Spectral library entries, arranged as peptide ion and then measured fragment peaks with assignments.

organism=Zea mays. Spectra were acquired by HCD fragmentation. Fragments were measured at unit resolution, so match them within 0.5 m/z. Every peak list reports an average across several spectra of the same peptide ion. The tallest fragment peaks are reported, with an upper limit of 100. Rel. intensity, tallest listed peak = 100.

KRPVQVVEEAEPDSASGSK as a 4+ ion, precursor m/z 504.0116
> 129.1 31% y1-H2O
> 130.1 23%
> 136.1 15%
> 147.1 20% y1
> 169.1 14%
> 171.1 10%
> 175.1 18%
> 183.2 11%
> 185.1 20%
> 197.1 14%
> 199.3 10%
> 201.1 24%
> 209.1 9%
> 213.1 22%
> 229.1 17%
> 234.2 13% y2
> 241.2 12%
> 251.1 14%
> 259.1 11%
> 260.2 10%
> 268.2 9% b2-NH3
> 272.2 32%
> 273.1 9%
> 282.3 10%
> 285.2 12% b2
> 291.2 15% y3
> 294.3 8%
> 296.6 11%
> 312.1 11%
> 325.2 15%
> 330.2 9%
> 331.3 10%
> 340.9 13%
> 354.8 22% b6++
> 358.3 9%
> 360.2 11% y4-H2O
> 365.8 15%
> 374.8 73% y8++
> 378.2 35% y4
> 390.3 15%
> 395.4 9%
> 396.5 14%
> 404.4 16% b7++
> 405.4 8%
> 410.4 8%
> 424.3 11%
> 446.2 13%
> 449.3 17% y5
> 460.5 14%
> 469.0 37% b8++
> 470.1 8%
> 481.5 8% b4
> 483.9 10%
> 486.3 14%
> 487.3 16%
> 495.4 9%
> 510.5 8%
> 518.3 9%
> 519.4 16%
> 524.6 15%
> 525.4 9%
> 533.4 44% b9++
> 534.4 8%
> 536.3 58% y6
> 537.3 18% y6 iso1
> 546.6 8%
> 560.1 16%
> 561.1 8%
> 565.6 9%
> 569.0 24% b10++
> 582.5 8%
> 592.4 15%
> 595.5 13%
> 598.3 23%
> 602.4 11%
> 603.3 10%
> 604.2 9%
> 608.4 13%
> 609.5 25% b5
> 633.4 23% b11++ or y7-H2O
> 634.4 8%
> 651.4 54% y7
> 652.4 17% y7 iso1
> 680.5 24% a6
> 708.5 28% b6
> 709.5 10% b6 iso1
> 715.4 8%
> 730.4 14% y8-H2O or b13-H2O++
> 738.5 9%
> 748.4 100% y8
> 749.4 31% y8 iso1
> 750.5 13%
> 779.5 17%
> 807.6 23% b7
> 808.6 11% b7 iso1
> 837.5 12%
> 859.5 8%
> 908.6 9%
> 936.6 16% b8
> 1065.7 9% b9
Estimated probability: 99%

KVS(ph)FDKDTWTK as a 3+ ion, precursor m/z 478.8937
> 129.1 100% y1-H2O
> 130.1 78%
> 131.3 8%
> 136.0 8%
> 147.1 31% y1
> 155.2 9%
> 159.1 45% imm W
> 173.2 9%
> 175.1 10%
> 183.1 21%
> 185.1 9%
> 187.1 7%
> 189.1 10%
> 197.1 10%
> 199.1 9%
> 209.0 7%
> 211.1 7%
> 217.0 8%
> 221.1 7%
> 222.1 10%
> 223.1 15%
> 224.0 8%
> 225.0 14%
> 226.1 30%
> 227.0 22%
> 228.1 23% b2
> 230.2 7% y2-H2O
> 241.0 8%
> 244.2 8%
> 248.2 32% y2
> 249.1 8%
> 252.5 8%
> 272.2 7%
> 281.0 8%
> 284.0 12%
> 288.2 10%
> 291.2 7%
> 296.1 10%
> 297.1 11%
> 298.1 11%
> 300.1 9%
> 301.2 10%
> 305.4 7%
> 308.3 10%
> 319.6 10%
> 326.5 9%
> 327.2 9%
> 333.1 10%
> 348.2 8%
> 355.0 12%
> 356.1 14%
> 357.5 12%
> 365.1 9%
> 372.1 22%
> 379.3 9%
> 381.1 8%
> 384.9 14%
> 389.3 11%
> 390.1 8%
> 393.3 10% b6++
> 400.3 12%
> 401.3 9%
> 413.4 7%
> 414.2 8%
> 416.2 12% y3-H2O
> 421.5 8%
> 426.2 9%
> 429.6 7%
> 430.3 15%
> 431.3 13%
> 434.3 26% y3
> 435.3 7% y3 iso1
> 440.7 19%
> 443.0 7%
> 444.4 8%
> 461.4 7%
> 467.9 8%
> 470.1 7%
> 486.2 7%
> 506.4 8%
> 517.3 8% y4-H2O
> 531.5 8%
> 533.3 11%
> 535.2 26% y4
> 536.3 7% y4 iso1
> 542.4 11%
> 555.5 10%
> 559.3 15% b5-H3PO4
> 560.2 19%
> 569.1 11%
> 570.0 16%
> 575.3 8%
> 604.5 17% y9++
> 632.3 7% y5-H2O
> 650.4 30% y5
> 651.4 11% y5 iso1
> 656.3 7%
> 657.3 8% b5
> 660.3 7%
> 871.5 7%
Estimated probability: 98%

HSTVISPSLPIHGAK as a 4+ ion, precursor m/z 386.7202
> 129.3 43%
> 130.1 17%
> 136.0 16%
> 136.9 20%
> 138.1 9%
> 139.2 8%
> 143.2 8%
> 147.1 26% y1
> 155.1 14%
> 156.1 14%
> 157.1 50%
> 158.2 9%
> 167.0 37%
> 173.2 51%
> 175.1 31%
> 178.2 9%
> 179.2 12%
> 183.2 19%
> 185.1 44%
> 187.1 8%
> 195.2 30%
> 199.2 10%
> 201.2 13% y2-NH3
> 207.2 34%
> 215.2 21%
> 218.2 9% y2
> 223.2 15%
> 224.2 9%
> 225.2 53% b2
> 226.2 10%
> 228.2 9%
> 229.1 13%
> 231.0 18%
> 234.2 15%
> 237.3 10%
> 246.1 34% y7+++
> 247.1 8%
> 248.1 18%
> 249.1 16%
> 251.2 23%
> 254.1 23%
> 260.2 14%
> 261.2 9%
> 266.1 15%
> 272.2 17%
> 275.2 39% y3
> 276.1 9%
> 279.3 14%
> 280.2 20%
> 282.2 9%
> 284.2 11%
> 288.2 12%
> 290.2 14%
> 298.2 14% a3
> 307.4 11%
> 308.2 44% b3-H2O
> 309.1 20%
> 311.9 37% y6++
> 322.3 16%
> 326.2 25% b3
> 327.1 8%
> 336.3 23%
> 348.3 18%
> 353.3 10%
> 357.2 8%
> 368.4 9% y7++
> 375.4 8%
> 377.4 8%
> 379.3 18%
> 381.3 19%
> 389.3 12%
> 394.3 16%
> 395.3 9%
> 397.3 24%
> 407.3 58% y12+++ or b4-H2O
> 408.3 17%
> 412.3 61% y4
> 413.1 17% y4 iso1
> 425.3 76% b4
> 426.4 13% b4 iso1
> 448.3 22%
> 458.8 15%
> 460.4 9% y9++
> 476.4 21%
> 484.2 9%
> 494.4 11%
> 520.4 14% b5-H2O
> 525.4 12% y5
> 535.4 9%
> 538.4 22% b5
> 539.3 10% b5 iso1
> 563.4 8%
> 573.5 10%
> 604.4 8% y6-H2O
> 622.5 100% y6
> 623.5 30% y6 iso1
> 735.6 16% y7
> 822.6 28% y8
> 823.6 13% y8 iso1
> 839.5 8%
Estimated probability: 99%

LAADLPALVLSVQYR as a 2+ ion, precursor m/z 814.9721
> 201.2 4%
> 254.2 4%
> 282.3 9%
> 343.2 9% a4
> 353.3 7% b4-H2O
> 373.3 1%
> 381.3 5%
> 397.3 3%
> 413.3 8%
> 414.3 2%
> 432.3 1%
> 439.4 8%
> 440.3 3%
> 446.4 3%
> 456.3 7% a5
> 457.3 4%
> 466.3 7%
> 494.4 4%
> 517.4 4%
> 537.3 2%
> 565.4 5% y4
> 573.6 5% y10++
> 611.4 2%
> 652.4 16% y5 or b7
> 653.4 7%
> 765.6 19% b8 or y6
> 766.5 10%
> 864.6 19% y7 or b9
> 865.6 9%
> 977.6 12% y8 or b10
> 998.6 2%
> 1015.6 12%
> 1048.7 8% y9
> 1049.8 7% y9 iso1
> 1128.7 9% y10-NH3
> 1129.7 5% y10-NH3 iso1
> 1145.8 100% y10
> 1146.7 67% y10 iso1
> 1147.7 20%
> 1258.8 5% y11
> 1373.9 4% y12
Estimated probability: 99%

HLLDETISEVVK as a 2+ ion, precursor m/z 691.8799
> 130.2 12% y1-NH3
> 136.0 38%
> 147.1 32% y1
> 159.1 7%
> 175.2 10%
> 185.2 6%
> 199.2 16%
> 215.2 8%
> 217.2 7%
> 345.3 13% y3
> 346.3 39% b3-H2O
> 446.4 12%
> 474.4 9% y4
> 509.4 2%
> 510.6 8%
> 512.3 7%
> 530.4 3%
> 544.4 5% y5-NH3
> 554.4 6%
> 561.4 23% y5
> 572.4 10%
> 608.4 11% b5
> 612.5 4%
> 657.4 9% y6-NH3
> 658.5 4% y6-NH3 iso1
> 673.6 8%
> 674.6 10% y6
> 709.4 18% b6
> 752.5 5%
> 756.5 7%
> 765.4 6%
> 774.5 8%
> 775.5 12% y7
> 776.5 7% y7 iso1
> 788.5 5%
> 804.6 13% b7-H2O
> 805.6 4% b7-H2O iso1
> 822.5 19% b7
> 887.5 7% y8-NH3
> 889.5 4%
> 891.6 13% b8-H2O
> 905.5 5%
> 909.6 8% b8
> 1019.6 37% y9
> 1020.6 28%
> 1021.6 8%
> 1038.6 30% b9
> 1039.6 8% b9 iso1
> 1114.7 5% y10-H2O
> 1132.7 100% y10
> 1133.7 38% y10 iso1
> 1137.6 24% b10
> 1138.7 12% b10 iso1
> 1236.7 6% b11
> 1245.8 30% y11
> 1246.7 12% y11 iso1
Estimated probability: 99%

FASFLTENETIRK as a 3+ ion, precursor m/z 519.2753
> 207.2 70%
> 231.1 11%
> 235.1 42%
> 288.2 25% b3-H2O
> 348.2 9%
> 380.9 7% y6++
> 416.4 10% y3
> 436.4 7% y7-H2O++
> 495.9 35% y8++
> 552.5 48% y9++
> 619.5 33%
> 620.4 9%
> 633.5 9%
> 646.5 19% y5
> 669.5 50% y11++
> 696.1 12% y12-H2O++
> 705.1 24% y12++
> 756.5 9%
> 760.5 53% y6
> 871.6 9% y7-H2O
> 889.6 51% y7
> 890.6 13% y7 iso1
> 973.6 14% y8-NH3
> 975.6 8%
> 990.6 100% y8
> 1103.7 37% y9
> 1104.7 12% y9 iso1
Estimated probability: 99%